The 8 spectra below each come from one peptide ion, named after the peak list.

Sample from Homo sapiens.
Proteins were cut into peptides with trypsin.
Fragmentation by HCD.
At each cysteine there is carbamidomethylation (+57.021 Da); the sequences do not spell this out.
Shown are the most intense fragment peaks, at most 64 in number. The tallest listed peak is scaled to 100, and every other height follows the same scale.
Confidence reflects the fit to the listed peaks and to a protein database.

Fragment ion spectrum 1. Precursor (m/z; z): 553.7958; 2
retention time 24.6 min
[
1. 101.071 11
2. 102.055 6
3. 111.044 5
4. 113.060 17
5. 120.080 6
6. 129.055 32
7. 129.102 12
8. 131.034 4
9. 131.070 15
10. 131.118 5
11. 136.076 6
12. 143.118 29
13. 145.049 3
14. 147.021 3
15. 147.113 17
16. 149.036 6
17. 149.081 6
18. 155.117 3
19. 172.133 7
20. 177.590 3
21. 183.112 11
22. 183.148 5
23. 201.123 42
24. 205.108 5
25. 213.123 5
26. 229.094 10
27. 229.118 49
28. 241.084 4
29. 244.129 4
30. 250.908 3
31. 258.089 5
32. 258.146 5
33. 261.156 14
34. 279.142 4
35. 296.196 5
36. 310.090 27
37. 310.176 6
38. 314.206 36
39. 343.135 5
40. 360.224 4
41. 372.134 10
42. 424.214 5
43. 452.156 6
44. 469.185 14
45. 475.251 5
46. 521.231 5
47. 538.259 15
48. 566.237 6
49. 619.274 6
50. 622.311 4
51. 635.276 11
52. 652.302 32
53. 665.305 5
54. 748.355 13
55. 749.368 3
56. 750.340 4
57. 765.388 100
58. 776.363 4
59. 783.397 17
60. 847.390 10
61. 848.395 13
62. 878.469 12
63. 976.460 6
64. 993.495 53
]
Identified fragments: y1 +K = 147.11; y2 +Y = 310.18; y3 +N = 424.21; y4 +N = 538.26; y5 +N = 652.30; y6 +L = 765.39; y7 +I = 878.47; y8 +N[Deamidated] = 993.50; b2 +LN[Deamidated] = 229.12; y1-H2O = 129.10; y4-NH3 = 521.23; y5-NH3 = 635.28; y6-NH3 = 748.36; y8-NH3 = 976.46; a2 = 201.12; a3 = 314.21; internal NN = 229.09; internal NNN = 343.14; imm Y = 136.08
Putative IDs:
- LN[Deamidated]ILNNNYK: 99%
Error: +0.2 ppm
Organism: Homo sapiens
Precursor neutral mass: 1105.577 Da
Residues the ladder does not order: none

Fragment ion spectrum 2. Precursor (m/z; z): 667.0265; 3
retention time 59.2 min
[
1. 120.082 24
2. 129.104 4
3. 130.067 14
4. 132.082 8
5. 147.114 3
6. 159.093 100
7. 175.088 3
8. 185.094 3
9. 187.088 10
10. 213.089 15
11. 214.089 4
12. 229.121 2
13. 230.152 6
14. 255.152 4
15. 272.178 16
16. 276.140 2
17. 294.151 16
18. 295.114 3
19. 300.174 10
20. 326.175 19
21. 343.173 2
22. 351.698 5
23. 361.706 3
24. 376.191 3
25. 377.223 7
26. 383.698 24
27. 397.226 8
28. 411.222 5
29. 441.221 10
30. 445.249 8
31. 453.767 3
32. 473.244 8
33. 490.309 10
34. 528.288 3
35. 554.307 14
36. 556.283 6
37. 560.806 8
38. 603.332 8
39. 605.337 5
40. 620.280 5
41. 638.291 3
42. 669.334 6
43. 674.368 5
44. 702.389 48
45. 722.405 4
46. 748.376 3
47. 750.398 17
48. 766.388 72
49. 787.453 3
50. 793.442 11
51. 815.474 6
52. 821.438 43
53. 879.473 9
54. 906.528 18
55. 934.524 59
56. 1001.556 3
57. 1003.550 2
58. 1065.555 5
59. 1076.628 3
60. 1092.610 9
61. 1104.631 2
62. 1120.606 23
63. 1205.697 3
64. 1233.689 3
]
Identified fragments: y1 +K = 147.11; y2 +M[Oxidation] = 294.15; y3 +F = 441.22; y4 +L = 554.31; y5 +D = 669.33; y6 +P = 766.39; y6++ = 383.70; y7 +I = 879.47; y8 +W = 1065.56; b3 +ARD = 343.17; b5 +LF = 603.33; b6 +F = 750.40; b7 +A = 821.44; b7++ = 411.22; b8 +L = 934.52; b9 +W = 1120.61; b9++ = 560.81; b10 +I = 1233.69; y1-H2O = 129.10; y2-CH4SO = 230.15; y2-H2O = 276.14; y3-CH4SO = 377.22; y4-CH4SO = 490.31; y5-CH4SO = 605.34; y6-CH4SO = 702.39; y6-H2O = 748.38; y6-CH4SO++ = 351.70; y7-CH4SO = 815.47; y8-CH4SO = 1001.56; a6 = 722.41; a7 = 793.44; a8 = 906.53; a9 = 1092.61; a10 = 1205.70; internal PD-CO = 185.09; internal PD = 213.09; internal DL = 229.12; internal LW-CO = 272.18; internal FM[Oxidation] = 295.11; internal LW = 300.17; internal IPD = 326.18; internal DLF = 376.19; internal WIP = 397.23; internal PDLF = 473.24; internal PDLFM[Oxidation] = 620.28; imm F = 120.08; imm W = 159.09
Putative IDs:
- ARDLFFALWIPDLFM[Oxidation]K: 99%
Error: +7.0 ppm
Organism: Homo sapiens
Precursor neutral mass: 1998.058 Da
Residues the ladder does not order: A1-D3, L4-F5

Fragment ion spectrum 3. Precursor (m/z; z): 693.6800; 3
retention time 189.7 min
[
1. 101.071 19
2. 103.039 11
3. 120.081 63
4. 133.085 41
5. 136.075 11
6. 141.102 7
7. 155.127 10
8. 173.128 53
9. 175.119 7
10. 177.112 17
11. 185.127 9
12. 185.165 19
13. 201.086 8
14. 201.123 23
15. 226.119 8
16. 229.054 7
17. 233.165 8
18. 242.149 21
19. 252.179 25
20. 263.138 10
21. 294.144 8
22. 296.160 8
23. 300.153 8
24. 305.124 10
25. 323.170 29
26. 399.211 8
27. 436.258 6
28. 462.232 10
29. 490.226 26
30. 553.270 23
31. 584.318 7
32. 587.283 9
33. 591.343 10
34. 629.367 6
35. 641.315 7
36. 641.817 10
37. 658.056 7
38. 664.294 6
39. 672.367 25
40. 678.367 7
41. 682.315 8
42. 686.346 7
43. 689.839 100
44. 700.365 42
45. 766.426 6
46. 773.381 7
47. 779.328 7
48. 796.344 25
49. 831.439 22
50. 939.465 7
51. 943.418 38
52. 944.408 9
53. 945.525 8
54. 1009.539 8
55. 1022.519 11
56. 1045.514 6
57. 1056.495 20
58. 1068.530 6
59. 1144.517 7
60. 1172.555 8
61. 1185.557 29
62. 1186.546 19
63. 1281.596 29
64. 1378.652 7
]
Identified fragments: y1 +R = 175.12; y4 +SQY = 553.27; y5 +E = 682.32; y6 +N = 796.34; y7 +F = 943.42; y8 +I = 1056.50; y10++ +PQ = 641.32; y11 +P = 1378.65; y11++ = 689.84; b5 = 490.23; b6 +P = 587.28; b7 +L = 700.37; b10 +PPQ = 1022.52; y5-H2O = 664.29; y6-NH3 = 779.33; a2 = 141.10; a3 = 242.15; a5 = 462.23; a7 = 672.37; internal PQ = 226.12; internal PPQ = 323.17; imm Q = 101.07; imm F = 120.08; imm Y = 136.08; y10++ iso1 = 641.82
Putative IDs:
- PATGYPLPPQIFNESQYR with an M+1 precursor: 90%
Organism: Homo sapiens
Precursor neutral mass: 2078.018 Da (M+1 peak)
Residues the ladder does not order: P1-Y5, P9-Q10, S15-Y17

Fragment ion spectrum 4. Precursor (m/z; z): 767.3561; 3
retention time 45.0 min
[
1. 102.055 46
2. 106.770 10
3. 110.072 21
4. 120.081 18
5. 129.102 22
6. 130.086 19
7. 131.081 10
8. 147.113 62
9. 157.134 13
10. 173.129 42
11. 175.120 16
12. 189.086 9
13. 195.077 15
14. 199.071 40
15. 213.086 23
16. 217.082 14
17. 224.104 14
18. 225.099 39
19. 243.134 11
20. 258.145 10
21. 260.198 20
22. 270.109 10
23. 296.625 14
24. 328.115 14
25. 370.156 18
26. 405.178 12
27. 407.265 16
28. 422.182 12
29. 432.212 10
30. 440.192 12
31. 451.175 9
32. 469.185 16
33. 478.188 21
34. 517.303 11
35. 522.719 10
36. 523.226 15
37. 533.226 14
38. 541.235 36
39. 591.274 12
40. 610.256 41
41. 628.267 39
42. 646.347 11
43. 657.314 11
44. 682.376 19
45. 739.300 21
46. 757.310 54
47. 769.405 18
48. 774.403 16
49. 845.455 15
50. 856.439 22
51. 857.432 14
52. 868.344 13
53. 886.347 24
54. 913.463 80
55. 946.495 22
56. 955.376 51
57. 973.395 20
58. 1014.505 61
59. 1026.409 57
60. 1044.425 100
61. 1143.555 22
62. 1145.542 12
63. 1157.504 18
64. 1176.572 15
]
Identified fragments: y1 +K = 147.11; y2 +I = 260.20; y3 +F = 407.27; y6 +SST = 682.38; y7 +S = 769.41; y8 +S = 856.44; y9 +G = 913.46; y10 +T = 1014.51; y11 +E = 1143.56; b2 +HS = 225.10; b4 +SQ = 440.19; b5 +T = 541.24; b6 +S = 628.27; b7 +E = 757.31; b8 +E = 886.35; b9 +S = 973.40; b10 +A = 1044.43; b10++ = 522.72; b11 +I = 1157.50; y1-H2O = 129.10; y1-NH3 = 130.09; b4-H2O = 422.18; b5-H2O = 523.23; b6-H2O = 610.26; b7-H2O = 739.30; b7-H2O++ = 370.16; b8-H2O = 868.34; b9-H2O = 955.38; b9-H2O++ = 478.19; b10-H2O = 1026.41; internal TS = 189.09; internal SE-H2O = 199.07; internal SE = 217.08; internal IE = 243.13; imm E = 102.06; imm H = 110.07; imm F = 120.08
Putative IDs:
- HSSQTSEESAIETGSSSSTFIK: 99%
Error: +0.6 ppm
Organism: Homo sapiens
Precursor neutral mass: 2299.046 Da
Residues the ladder does not order: H1-S2, S3-Q4, S17-T19

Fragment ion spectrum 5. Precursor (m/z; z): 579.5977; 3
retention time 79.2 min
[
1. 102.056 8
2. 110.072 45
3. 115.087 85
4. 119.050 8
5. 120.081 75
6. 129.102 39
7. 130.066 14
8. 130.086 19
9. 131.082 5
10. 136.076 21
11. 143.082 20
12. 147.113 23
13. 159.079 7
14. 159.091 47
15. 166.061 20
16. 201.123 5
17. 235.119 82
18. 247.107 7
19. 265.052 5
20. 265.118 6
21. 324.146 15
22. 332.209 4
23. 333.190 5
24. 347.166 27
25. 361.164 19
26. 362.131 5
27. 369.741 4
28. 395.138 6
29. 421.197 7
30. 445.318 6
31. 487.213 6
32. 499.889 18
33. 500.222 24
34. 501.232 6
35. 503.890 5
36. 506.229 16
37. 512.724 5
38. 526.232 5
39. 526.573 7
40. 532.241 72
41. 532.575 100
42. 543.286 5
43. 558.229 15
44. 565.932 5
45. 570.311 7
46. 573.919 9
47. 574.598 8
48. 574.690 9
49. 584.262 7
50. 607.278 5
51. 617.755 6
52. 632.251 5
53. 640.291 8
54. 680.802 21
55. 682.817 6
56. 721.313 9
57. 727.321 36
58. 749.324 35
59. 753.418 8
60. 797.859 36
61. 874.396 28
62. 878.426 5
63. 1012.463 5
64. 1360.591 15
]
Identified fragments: y1 +K = 147.11; y2 +W = 333.19; y4 +CF = 640.29; y5 +S = 727.32; y6 +F = 874.40; y7++ +H = 506.23; y9 +WY = 1360.59; y9++ = 680.80; y10++ +H = 749.32; y10+++ = 499.89; y11++ +P = 797.86; y11+++ = 532.24; b1 +[Carbamyl]-V = 143.08; y1-H2O = 129.10; y1-NH3 = 130.09; a1 = 115.09; parent-NH3+++ = 573.92; internal PH = 235.12; internal HW = 324.15; internal FSC = 395.14; internal PHW = 421.20; internal PHWY = 584.26; imm H = 110.07; imm F = 120.08; imm Y = 136.08; imm W = 159.09; y10+++ iso1 = 500.22; y11+++ iso1 = 532.58
Putative IDs:
- [Carbamyl]-VPHWYHFSCFWK: 99%
Error: -0.3 ppm
Organism: Homo sapiens
Precursor neutral mass: 1735.771 Da
Residues the ladder does not order: W4-Y5, C9-F10

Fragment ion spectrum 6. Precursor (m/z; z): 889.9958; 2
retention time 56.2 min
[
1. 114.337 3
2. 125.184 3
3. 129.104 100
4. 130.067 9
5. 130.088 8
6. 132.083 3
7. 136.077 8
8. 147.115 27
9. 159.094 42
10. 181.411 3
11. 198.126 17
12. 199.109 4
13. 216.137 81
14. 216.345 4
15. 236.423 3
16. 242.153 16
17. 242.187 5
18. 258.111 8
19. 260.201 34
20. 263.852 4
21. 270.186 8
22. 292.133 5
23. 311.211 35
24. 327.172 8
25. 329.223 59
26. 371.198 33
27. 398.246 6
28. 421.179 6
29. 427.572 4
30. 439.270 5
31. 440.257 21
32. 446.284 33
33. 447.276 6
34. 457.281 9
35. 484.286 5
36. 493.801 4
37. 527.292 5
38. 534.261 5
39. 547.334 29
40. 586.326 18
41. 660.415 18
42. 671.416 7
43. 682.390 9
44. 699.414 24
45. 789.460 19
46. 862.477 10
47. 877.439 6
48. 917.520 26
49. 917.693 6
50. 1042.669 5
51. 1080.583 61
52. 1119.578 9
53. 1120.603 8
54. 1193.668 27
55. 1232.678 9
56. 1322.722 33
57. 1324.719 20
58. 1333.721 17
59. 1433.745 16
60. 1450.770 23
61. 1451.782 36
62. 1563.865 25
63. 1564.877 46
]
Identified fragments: y1 +K = 147.12; y2 +L = 260.20; y3 +W = 446.28; y4 +T = 547.33; y5 +L = 660.42; y6 +E = 789.46; y7 +Q = 917.52; y8 +Y = 1080.58; y9 +I = 1193.67; y10 +E = 1322.72; y11 +Q = 1450.77; y12 +L = 1563.87; b2 +SK = 216.14; b3 +L = 329.22; b4 +Q = 457.28; b5 +E = 586.33; b6 +I = 699.41; b7 +Y = 862.48; b9 +QE = 1119.58; b10 +L = 1232.68; b11 +T = 1333.72; y1-H2O = 129.10; y1-NH3 = 130.09; y2-H2O = 242.19; y11-NH3 = 1433.75; b2-H2O = 198.13; b2-NH3 = 199.11; b3-H2O = 311.21; b4-H2O = 439.27; b4-NH3 = 440.26; b6-NH3 = 682.39; a6 = 671.42; internal LQ = 242.15; internal QE = 258.11; internal YQ = 292.13; internal LQE = 371.20; internal YQE = 421.18; internal LQEI = 484.29; internal QEIY = 534.26; imm Y = 136.08; imm W = 159.09; y11 iso1 = 1451.78; y12 iso1 = 1564.88
Putative IDs:
- SKLQEIYQELTWLK: 99%
Error: +8.8 ppm
Organism: Homo sapiens
Precursor neutral mass: 1777.977 Da
Residues the ladder does not order: S1-K2

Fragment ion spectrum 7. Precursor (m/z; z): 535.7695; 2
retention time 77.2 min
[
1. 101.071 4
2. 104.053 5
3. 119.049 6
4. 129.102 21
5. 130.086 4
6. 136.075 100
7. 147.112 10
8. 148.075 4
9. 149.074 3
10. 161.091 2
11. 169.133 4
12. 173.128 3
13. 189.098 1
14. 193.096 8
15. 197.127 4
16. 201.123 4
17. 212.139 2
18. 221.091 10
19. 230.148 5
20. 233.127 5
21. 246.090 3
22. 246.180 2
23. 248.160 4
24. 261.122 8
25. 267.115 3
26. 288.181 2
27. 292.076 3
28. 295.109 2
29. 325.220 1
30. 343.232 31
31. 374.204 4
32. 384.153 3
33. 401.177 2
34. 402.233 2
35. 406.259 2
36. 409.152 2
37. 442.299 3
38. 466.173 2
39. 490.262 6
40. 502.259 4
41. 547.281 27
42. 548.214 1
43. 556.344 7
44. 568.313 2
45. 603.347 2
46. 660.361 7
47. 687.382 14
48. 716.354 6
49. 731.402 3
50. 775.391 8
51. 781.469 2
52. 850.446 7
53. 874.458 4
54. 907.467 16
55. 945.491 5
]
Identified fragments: y1 +K = 147.11; y2 +V = 246.18; y3 +P = 343.23; y4 +V = 442.30; y5 +N = 556.34; y6 +M = 687.38; y7 +Y = 850.45; y8 +G = 907.47; b2 +YG = 221.09; b3 +Y = 384.15; y1-H2O = 129.10; y1-NH3 = 130.09; y3-H2O = 325.22; a2 = 193.10; internal VP-CO = 169.13; internal VP = 197.13; internal MN = 246.09; internal YM-CO = 267.12; internal YM = 295.11; internal YMN = 409.15; internal GYMN = 466.17; imm M = 104.05; imm Y = 136.08
Putative IDs:
- YGYMNVPVK: 99%
Error: -2.1 ppm
Organism: Homo sapiens
Precursor neutral mass: 1069.524 Da
Residues the ladder does not order: none

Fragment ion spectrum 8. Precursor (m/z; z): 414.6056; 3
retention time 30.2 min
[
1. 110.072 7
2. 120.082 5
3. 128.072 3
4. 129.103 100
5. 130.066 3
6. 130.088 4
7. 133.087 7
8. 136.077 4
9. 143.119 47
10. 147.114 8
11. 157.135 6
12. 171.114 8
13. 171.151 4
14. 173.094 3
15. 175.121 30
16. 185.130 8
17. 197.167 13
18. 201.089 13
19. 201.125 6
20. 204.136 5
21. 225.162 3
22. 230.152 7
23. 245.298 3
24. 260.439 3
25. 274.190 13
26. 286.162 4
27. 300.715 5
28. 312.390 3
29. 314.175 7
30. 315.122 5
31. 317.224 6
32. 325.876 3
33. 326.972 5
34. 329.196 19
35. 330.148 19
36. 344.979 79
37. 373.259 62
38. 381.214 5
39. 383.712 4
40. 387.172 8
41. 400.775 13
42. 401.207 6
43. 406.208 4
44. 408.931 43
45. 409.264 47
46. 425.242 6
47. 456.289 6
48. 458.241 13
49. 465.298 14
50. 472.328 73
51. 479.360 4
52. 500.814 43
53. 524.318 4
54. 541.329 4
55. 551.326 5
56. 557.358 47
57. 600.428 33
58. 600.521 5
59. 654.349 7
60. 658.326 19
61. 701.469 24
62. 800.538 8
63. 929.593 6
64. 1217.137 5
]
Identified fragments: y1 +R = 175.12; y2 +V = 274.19; y3 +V = 373.26; y4 +V = 472.33; y5 +K = 600.43; y5++ = 300.72; y6 +T = 701.47; y7 +V = 800.54; y7++ = 400.78; y8 +E = 929.59; y8++ = 465.30; y9++ +A = 500.81; y10++ +L = 557.36; y8-H2O++ = 456.29; b2-NH3 = 225.16; b4-NH3 = 425.24; b5-NH3 = 524.32; parent-NH3+++ = 408.93; internal LA-CO = 157.14; internal AE-CO = 173.09; internal LA = 185.13; internal AE = 201.09; internal VT = 201.13; internal TK = 230.15; internal LAE = 314.18; internal AEVT = 401.21; parent-NH3+++ iso1 = 409.26
Putative IDs:
- KLAEVTKVVVR: 99%
Error: +6.6 ppm
Organism: Homo sapiens
Precursor neutral mass: 1240.795 Da
Residues the ladder does not order: none